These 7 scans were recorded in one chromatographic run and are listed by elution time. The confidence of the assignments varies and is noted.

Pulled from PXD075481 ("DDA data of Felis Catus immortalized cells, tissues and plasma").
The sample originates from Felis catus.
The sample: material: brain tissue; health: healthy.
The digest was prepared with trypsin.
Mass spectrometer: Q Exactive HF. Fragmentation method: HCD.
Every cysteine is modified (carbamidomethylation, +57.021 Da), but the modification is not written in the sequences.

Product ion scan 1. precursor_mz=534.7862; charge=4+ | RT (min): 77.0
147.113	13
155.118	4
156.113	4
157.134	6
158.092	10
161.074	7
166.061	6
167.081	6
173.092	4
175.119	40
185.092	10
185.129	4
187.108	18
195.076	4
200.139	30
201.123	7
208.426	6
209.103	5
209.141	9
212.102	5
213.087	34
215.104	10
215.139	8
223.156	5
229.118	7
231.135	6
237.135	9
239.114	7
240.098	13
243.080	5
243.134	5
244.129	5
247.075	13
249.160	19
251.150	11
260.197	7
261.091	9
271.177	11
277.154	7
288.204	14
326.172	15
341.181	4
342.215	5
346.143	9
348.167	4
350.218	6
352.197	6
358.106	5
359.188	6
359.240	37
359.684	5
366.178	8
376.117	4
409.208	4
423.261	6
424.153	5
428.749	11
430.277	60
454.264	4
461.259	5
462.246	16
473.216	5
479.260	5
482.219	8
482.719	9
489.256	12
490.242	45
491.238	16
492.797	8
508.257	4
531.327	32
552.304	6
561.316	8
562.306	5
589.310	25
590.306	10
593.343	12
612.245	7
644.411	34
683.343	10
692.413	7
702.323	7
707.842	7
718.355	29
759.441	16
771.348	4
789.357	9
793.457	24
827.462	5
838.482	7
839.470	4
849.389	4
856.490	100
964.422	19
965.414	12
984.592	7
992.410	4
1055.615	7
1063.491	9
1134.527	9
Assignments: [(175.12, "y1"), (288.20, "y2"), (359.24, "y3"), (430.28, "y4"), (531.33, "y5"), (644.41, "y6"), (759.44, "y7"), (856.49, "y8"), (428.75, "y8^2+"), (984.59, "y9"), (492.80, "y9^2+"), (1055.62, "y10"), (589.31, "y16^3+"), (158.09, "y1-NH3"), (271.18, "y2-NH3"), (838.48, "y8-H2O"), (839.47, "y8-NH3"), (239.11, "b2-H2O"), (240.10, "b2-NH3"), (352.20, "b3-H2O"), (489.26, "b4-H2O"), (490.24, "b4-NH3"), (718.36, "b6-NH3"), (359.19, "b6-H2O^2+"), (359.68, "b6-NH3^2+"), (849.39, "b7-NH3"), (964.42, "b8-NH3"), (482.22, "b8-H2O^2+"), (482.72, "b8-NH3^2+"), (1063.49, "b9-NH3"), (1134.53, "b10-NH3"), (342.22, "a3"), (157.13, "AL-CO internal"), (173.09, "TA internal"), (185.09, "PD-CO internal"), (185.13, "AL internal"), (187.11, "DV-CO internal"), (200.14, "AK internal"), (201.12, "VE-CO internal"), (209.14, "HV-CO internal"), (213.09, "PD internal"), (215.10, "DV internal"), (215.14, "LT internal"), (223.16, "IH-CO internal"), (229.12, "VE internal"), (237.14, "HV internal"), (243.08, "EM-H2O internal"), (244.13, "TAA internal"), (247.08, "MD internal"), (251.15, "IH internal"), (261.09, "EM internal"), (326.17, "PDL internal"), (341.18, "KPD internal"), (346.14, "MDV internal"), (348.17, "HVE-H2O internal"), (350.22, "IHV internal"), (358.11, "EMD-H2O internal"), (366.18, "HVE internal"), (376.12, "EMD internal"), (454.26, "KPDL internal"), (479.26, "IHVE internal")]
Potential peptides:
1) QQIHVEMDVAKPDLTAALR as its M+1 isotope: more likely than not
2) Q(deam)QIHVEMDVAKPDLTAALR: less likely
Observed mass: 2135.116 Da (M+1 peak)

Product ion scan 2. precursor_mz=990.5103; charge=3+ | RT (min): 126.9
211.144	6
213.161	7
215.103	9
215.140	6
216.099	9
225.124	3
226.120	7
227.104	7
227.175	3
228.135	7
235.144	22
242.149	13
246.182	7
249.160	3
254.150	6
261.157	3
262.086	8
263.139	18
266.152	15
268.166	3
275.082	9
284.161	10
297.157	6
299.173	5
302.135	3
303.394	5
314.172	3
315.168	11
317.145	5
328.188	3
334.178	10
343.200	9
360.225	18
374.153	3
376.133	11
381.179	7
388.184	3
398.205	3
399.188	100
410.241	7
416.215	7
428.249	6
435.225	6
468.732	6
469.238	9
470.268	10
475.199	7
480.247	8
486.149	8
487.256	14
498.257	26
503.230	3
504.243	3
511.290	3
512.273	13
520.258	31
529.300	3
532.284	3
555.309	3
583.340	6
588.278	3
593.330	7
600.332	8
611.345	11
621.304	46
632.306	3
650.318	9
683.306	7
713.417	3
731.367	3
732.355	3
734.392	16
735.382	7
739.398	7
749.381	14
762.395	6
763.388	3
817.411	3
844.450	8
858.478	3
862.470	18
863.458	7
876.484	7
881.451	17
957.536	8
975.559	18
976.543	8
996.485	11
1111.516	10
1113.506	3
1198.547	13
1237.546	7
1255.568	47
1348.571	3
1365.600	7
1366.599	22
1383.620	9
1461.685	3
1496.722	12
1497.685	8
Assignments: [(246.18, "y2"), (360.23, "y3"), (520.26, "y4"), (621.30, "y5"), (734.39, "y6"), (881.45, "y7"), (996.49, "y8"), (1111.52, "y9"), (1198.55, "y10"), (1255.57, "y11"), (1383.62, "y12"), (1496.72, "y13"), (263.14, "b2"), (334.18, "b3"), (435.23, "b4"), (650.32, "b6"), (749.38, "b7"), (862.47, "b8"), (975.56, "b9"), (343.20, "y3-NH3"), (503.23, "y4-NH3"), (863.46, "y7-H2O"), (1237.55, "y11-H2O"), (1365.60, "y12-H2O"), (1366.60, "y12-NH3"), (683.31, "y12-H2O^2+"), (504.24, "b5-H2O"), (632.31, "b6-H2O"), (731.37, "b7-H2O"), (732.36, "b7-NH3"), (844.45, "b8-H2O"), (957.54, "b9-H2O"), (235.14, "a2"), (211.14, "LP internal"), (213.16, "VL internal"), (215.10, "VD internal"), (215.14, "LT internal"), (216.10, "SQ internal"), (227.18, "LL internal"), (228.14, "QV internal"), (242.15, "LQ internal"), (262.09, "TC internal"), (266.15, "PSV-H2O internal"), (275.08, "CN internal"), (284.16, "PSV internal"), (297.16, "SQV-H2O internal"), (299.17, "LQG internal"), (302.14, "SVD internal"), (314.17, "VDV internal"), (315.17, "SQV internal"), (317.15, "TSQ internal"), (328.19, "DVL internal"), (374.15, "CNV internal"), (376.13, "TCN internal"), (388.18, "ATSQ internal"), (399.19, "PSVD internal"), (416.22, "TSQV internal"), (428.25, "SQVL internal"), (475.20, "TCNV internal"), (498.26, "PSVDV internal"), (611.35, "PSVDVL internal")]
Potential peptides:
1) YVATSQVLLPSVDVLQGSDDFLTCNVK as its M+1 isotope: almost certain
Calculated mass: 2967.4899 Da
Cleavages seen: 19 of 26
Observed mass: 2968.509 Da (M+1 peak)

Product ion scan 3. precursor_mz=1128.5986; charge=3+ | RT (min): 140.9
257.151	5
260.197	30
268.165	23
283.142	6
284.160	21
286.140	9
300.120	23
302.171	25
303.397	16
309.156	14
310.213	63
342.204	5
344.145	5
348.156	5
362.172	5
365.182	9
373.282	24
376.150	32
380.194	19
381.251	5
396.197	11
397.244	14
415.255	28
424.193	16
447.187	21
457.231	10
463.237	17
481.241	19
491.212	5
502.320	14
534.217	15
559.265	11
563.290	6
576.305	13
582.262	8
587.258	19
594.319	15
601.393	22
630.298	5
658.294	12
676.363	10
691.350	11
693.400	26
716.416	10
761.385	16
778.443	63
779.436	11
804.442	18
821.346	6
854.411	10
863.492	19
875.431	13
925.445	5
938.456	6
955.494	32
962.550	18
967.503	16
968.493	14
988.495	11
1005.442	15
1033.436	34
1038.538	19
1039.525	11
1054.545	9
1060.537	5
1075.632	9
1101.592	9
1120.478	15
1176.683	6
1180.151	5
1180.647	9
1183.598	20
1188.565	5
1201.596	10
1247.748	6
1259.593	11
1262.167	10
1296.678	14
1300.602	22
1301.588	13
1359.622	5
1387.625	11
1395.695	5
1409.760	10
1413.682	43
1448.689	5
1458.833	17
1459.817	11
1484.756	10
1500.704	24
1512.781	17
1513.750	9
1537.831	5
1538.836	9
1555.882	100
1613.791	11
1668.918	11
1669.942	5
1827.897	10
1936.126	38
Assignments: [(260.20, "y2"), (373.28, "y3"), (502.32, "y4"), (601.39, "y5"), (716.42, "y6"), (863.49, "y7"), (962.55, "y8"), (1075.63, "y9"), (1176.68, "y10"), (1247.75, "y11"), (1458.83, "y13"), (1555.88, "y14"), (778.44, "y14^2+"), (1936.13, "y18"), (1180.15, "y23^2+"), (1484.76, "y28^2+"), (415.26, "b4"), (1827.90, "b18"), (1538.84, "y14-NH3"), (310.21, "b3-H2O"), (397.24, "b4-H2O"), (268.17, "PGI internal"), (283.14, "PNA internal"), (284.16, "TIS-H2O internal"), (300.12, "SPD internal"), (302.17, "TIS internal"), (309.16, "PPN internal"), (342.20, "VEL internal"), (344.15, "DVE internal"), (362.17, "VFD internal"), (376.15, "PDY internal"), (380.19, "PPNA internal"), (381.25, "PGII internal"), (447.19, "PDYA internal"), (457.23, "DVEL internal"), (481.24, "PPNAT internal"), (491.21, "FDVE internal"), (1180.65, "y23^2+ M+1")]
Potential peptides:
1) LTISPDYAYGATGHPGIIPPNATLVFDVELLK as its M+1 isotope: about even
Observed mass: 3382.774 Da (M+1 peak)

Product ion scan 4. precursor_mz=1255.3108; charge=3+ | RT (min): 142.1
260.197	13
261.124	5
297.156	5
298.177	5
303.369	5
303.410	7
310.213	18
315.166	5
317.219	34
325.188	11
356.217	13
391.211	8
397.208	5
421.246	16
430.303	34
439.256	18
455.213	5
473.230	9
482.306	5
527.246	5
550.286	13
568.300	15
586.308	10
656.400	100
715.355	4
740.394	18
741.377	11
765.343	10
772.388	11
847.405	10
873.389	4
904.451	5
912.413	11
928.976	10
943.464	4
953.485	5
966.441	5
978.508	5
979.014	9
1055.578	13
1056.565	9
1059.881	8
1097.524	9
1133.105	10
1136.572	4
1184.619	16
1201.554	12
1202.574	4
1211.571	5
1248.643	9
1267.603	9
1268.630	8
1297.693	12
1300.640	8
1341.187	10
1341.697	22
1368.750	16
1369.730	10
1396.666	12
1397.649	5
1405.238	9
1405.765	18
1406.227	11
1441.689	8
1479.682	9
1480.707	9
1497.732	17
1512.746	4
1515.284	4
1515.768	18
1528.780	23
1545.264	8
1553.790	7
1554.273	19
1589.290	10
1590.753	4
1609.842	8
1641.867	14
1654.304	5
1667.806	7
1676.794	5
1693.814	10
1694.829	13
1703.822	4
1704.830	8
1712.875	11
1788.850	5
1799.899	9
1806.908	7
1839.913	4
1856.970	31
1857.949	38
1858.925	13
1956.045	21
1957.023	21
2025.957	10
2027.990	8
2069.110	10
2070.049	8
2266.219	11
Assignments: [(260.20, "y2"), (317.22, "y3"), (430.30, "y4"), (656.40, "y6"), (1055.58, "y9"), (1184.62, "y10"), (1297.69, "y11"), (1368.75, "y12"), (1528.78, "y13"), (1641.87, "y14"), (1712.88, "y15"), (1799.90, "y16"), (1856.97, "y17"), (928.98, "y17^2+"), (1956.05, "y18"), (978.51, "y18^2+"), (2069.11, "y19"), (1133.11, "y21^2+"), (1341.19, "y25^2+"), (1405.24, "y26^2+"), (1515.28, "y28^2+"), (356.22, "b3"), (586.31, "b5"), (1267.60, "b11"), (1396.67, "b12"), (1497.73, "b13"), (1693.81, "b15"), (847.41, "b15^2+"), (1806.91, "b16"), (953.49, "b17^2+"), (1553.79, "b28^2+"), (1839.91, "y17-NH3"), (1694.83, "y31-H2O^2+"), (439.26, "b4-H2O"), (568.30, "b5-H2O"), (715.36, "b6-H2O"), (772.39, "b7-H2O"), (1479.68, "b13-H2O"), (1480.71, "b13-NH3"), (1676.79, "b15-NH3"), (1545.26, "b28-NH3^2+"), (1248.64, "prec-H2O^3+"), (297.16, "KGE-H2O internal"), (298.18, "TPV internal"), (310.21, "PVI internal"), (315.17, "KGE internal"), (397.21, "PELG internal"), (455.21, "DPEL internal"), (979.01, "y18^2+ M+1"), (1341.70, "y25^2+ M+1")]
Potential peptides:
1) ELLTEFGYKGEETPVIVGSALCALEQRDPELGLK as its M+2 isotope: almost certain
Calculated mass: 3760.9233 Da
Cleavages seen: 23 of 33
Observed mass: 3762.911 Da (M+2 peak)

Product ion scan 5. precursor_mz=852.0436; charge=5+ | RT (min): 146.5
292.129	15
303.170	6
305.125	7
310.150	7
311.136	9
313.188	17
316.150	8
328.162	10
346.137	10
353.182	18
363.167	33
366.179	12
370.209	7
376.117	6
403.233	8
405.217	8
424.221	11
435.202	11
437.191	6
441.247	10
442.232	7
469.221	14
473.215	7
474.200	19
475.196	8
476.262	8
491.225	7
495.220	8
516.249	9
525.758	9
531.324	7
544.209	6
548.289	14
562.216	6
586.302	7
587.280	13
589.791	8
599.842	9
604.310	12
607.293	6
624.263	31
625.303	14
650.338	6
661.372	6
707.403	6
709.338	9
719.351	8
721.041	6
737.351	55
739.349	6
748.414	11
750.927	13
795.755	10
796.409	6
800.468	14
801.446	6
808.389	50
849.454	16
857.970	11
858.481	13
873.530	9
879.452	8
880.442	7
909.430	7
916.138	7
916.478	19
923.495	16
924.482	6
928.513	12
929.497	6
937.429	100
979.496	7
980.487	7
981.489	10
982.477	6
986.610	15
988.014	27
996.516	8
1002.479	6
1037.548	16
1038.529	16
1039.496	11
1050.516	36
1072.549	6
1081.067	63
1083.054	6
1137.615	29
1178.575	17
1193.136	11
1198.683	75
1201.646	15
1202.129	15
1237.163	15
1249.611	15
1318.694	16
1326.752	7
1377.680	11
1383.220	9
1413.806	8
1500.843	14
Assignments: [(403.23, "y3"), (531.32, "y4"), (873.53, "y8"), (986.61, "y9"), (1198.68, "y11"), (599.84, "y11^2+"), (1326.75, "y12"), (1413.81, "y13"), (707.40, "y13^2+"), (1500.84, "y14"), (750.93, "y14^2+"), (800.47, "y15^2+"), (857.97, "y16^2+"), (923.50, "y17^2+"), (988.01, "y18^2+"), (1037.55, "y19^2+"), (1081.07, "y20^2+"), (721.04, "y20^3+"), (1137.62, "y21^2+"), (1201.65, "y22^2+"), (1237.16, "y23^2+"), (1318.69, "y24^2+"), (879.45, "y24^3+"), (366.18, "b3"), (495.22, "b4"), (624.26, "b5"), (737.35, "b6"), (808.39, "b7"), (937.43, "b8"), (469.22, "b8^2+"), (1050.52, "b9"), (525.76, "b9^2+"), (1178.58, "b10"), (589.79, "b10^2+"), (1249.61, "b11"), (625.30, "b11^2+"), (1377.68, "b12"), (849.45, "y16-NH3^2+"), (979.50, "y18-NH3^2+"), (1072.55, "y20-NH3^2+"), (1193.14, "y22-NH3^2+"), (982.48, "b17-NH3^2+"), (1038.53, "b18-H2O^2+"), (909.43, "a8"), (292.13, "QY internal"), (303.17, "SSK internal"), (313.19, "LQA internal"), (316.15, "SVE internal"), (328.16, "QAQ internal"), (363.17, "QYA internal"), (370.21, "QIQ internal"), (376.12, "EMD internal"), (405.22, "IQY internal"), (441.25, "LQAQ internal"), (442.23, "AELQ internal"), (491.23, "QYAQ internal")]
Potential peptides:
1) VHEEEIAELQAQIQYAQISVEMDVSSKPDLSAALKDIR as its M+2 isotope: highly likely
2) VHEEEIAELQAQIQ(deam)YAQISVEMDVSSKPDLSAALKDIR as its M+1 isotope: less likely
Calculated mass: 4253.1526 Da
Cleavages seen: 28 of 37
Observed mass: 4255.182 Da (M+2 peak)

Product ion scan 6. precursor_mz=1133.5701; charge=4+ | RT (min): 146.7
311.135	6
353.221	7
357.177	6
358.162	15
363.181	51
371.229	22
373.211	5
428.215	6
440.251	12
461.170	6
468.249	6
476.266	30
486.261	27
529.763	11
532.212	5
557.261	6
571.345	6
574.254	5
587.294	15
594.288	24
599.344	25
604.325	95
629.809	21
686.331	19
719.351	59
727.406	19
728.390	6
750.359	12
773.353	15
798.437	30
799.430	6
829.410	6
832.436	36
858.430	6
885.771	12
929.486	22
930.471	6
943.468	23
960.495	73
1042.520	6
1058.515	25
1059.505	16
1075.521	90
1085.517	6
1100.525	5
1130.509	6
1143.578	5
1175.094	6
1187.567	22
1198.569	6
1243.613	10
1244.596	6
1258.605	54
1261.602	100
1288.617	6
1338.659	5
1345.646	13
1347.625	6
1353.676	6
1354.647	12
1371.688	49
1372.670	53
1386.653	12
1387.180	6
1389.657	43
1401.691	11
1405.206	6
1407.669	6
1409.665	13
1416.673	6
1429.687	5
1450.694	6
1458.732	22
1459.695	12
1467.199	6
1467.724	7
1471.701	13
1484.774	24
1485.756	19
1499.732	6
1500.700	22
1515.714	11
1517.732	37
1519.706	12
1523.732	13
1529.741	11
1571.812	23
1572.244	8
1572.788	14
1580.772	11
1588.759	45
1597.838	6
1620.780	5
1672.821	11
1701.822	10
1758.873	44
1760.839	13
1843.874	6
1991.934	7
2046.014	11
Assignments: [(363.18, "y3"), (476.27, "y4"), (604.33, "y5"), (719.35, "y6"), (832.44, "y7"), (960.50, "y8"), (1075.52, "y9"), (1261.60, "y10"), (1389.66, "y11"), (1517.73, "y12"), (1588.76, "y13"), (1701.82, "y14"), (1758.87, "y15"), (2046.01, "y18"), (1288.62, "y22^2+"), (1409.67, "y24^2+"), (1467.20, "y25^2+"), (1523.73, "y26^2+"), (371.23, "b3"), (486.26, "b4"), (599.34, "b5"), (727.41, "b7"), (798.44, "b8"), (929.49, "b9"), (1058.52, "b10"), (529.76, "b10^2+"), (1187.57, "b11"), (594.29, "b11^2+"), (1258.61, "b12"), (629.81, "b12^2+"), (1371.69, "b13"), (1484.77, "b14"), (1597.84, "b15"), (799.43, "b15^2+"), (587.29, "y5-NH3"), (943.47, "y8-NH3"), (1243.61, "y10-H2O"), (1244.60, "y10-NH3"), (1499.73, "y12-H2O"), (1500.70, "y12-NH3"), (750.36, "y12-H2O^2+"), (1198.57, "y21-NH3^2+"), (353.22, "b3-H2O"), (468.25, "b4-H2O"), (1353.68, "b13-H2O"), (1354.65, "b13-NH3"), (1467.72, "b14-NH3"), (571.35, "a5"), (357.18, "DQL internal"), (358.16, "IED internal"), (461.17, "AMEE internal")]
Potential peptides:
1) KIEDLGAAMEEALILDNKYTEHSTVGLAQQWDQLDQLGMR as its M+1 isotope: about even
2) KIEDLGAAMEEALILDN(deam)KYTEHSTVGLAQQWDQLDQLGMR: less likely
Observed mass: 4530.251 Da (M+1 peak)

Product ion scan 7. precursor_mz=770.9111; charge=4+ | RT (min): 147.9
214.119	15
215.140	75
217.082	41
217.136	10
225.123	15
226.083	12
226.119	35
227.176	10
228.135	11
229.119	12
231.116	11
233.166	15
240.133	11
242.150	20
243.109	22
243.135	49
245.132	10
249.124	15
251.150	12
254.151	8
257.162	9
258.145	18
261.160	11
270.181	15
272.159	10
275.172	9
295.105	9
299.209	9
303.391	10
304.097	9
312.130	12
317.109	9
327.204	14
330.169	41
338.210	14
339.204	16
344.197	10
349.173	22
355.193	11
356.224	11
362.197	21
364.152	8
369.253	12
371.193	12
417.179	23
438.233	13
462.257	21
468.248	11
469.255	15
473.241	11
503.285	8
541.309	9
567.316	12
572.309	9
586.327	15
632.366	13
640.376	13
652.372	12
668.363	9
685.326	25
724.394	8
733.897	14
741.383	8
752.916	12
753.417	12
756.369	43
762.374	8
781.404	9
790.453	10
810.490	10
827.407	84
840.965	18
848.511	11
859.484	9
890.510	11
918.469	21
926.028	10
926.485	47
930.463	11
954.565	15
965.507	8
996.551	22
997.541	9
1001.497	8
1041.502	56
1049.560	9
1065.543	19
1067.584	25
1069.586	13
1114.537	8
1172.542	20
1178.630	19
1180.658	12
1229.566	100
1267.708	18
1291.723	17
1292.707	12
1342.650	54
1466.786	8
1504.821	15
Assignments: [(275.17, "y2"), (438.23, "y3"), (652.37, "y5"), (781.40, "y6"), (918.47, "y7"), (1065.54, "y8"), (1178.63, "y9"), (1291.72, "y10"), (724.39, "y12^2+"), (1504.82, "y13"), (752.92, "y13^2+"), (243.14, "b2"), (356.22, "b3"), (503.29, "b4"), (1466.79, "b26^2+"), (257.16, "y2-H2O"), (258.15, "y2-NH3"), (965.51, "y17-NH3^2+"), (225.12, "b2-H2O"), (338.21, "b3-H2O"), (586.33, "b5-H2O"), (1001.50, "b9-H2O"), (215.14, "a2"), (214.12, "GGV internal"), (228.14, "IGG internal"), (270.18, "GVI internal"), (317.11, "DNS internal"), (327.20, "IGGV internal"), (753.42, "y13^2+ M+1")]
Potential peptides:
1) EILFTVDNSINQSIGGVILFHETLYQK as its M+2 isotope: more likely than not
2) EILFTVDNSIN(deam)QSIGGVILFHETLYQK as its M+1 isotope: less likely
Observed mass: 3079.615 Da (M+2 peak)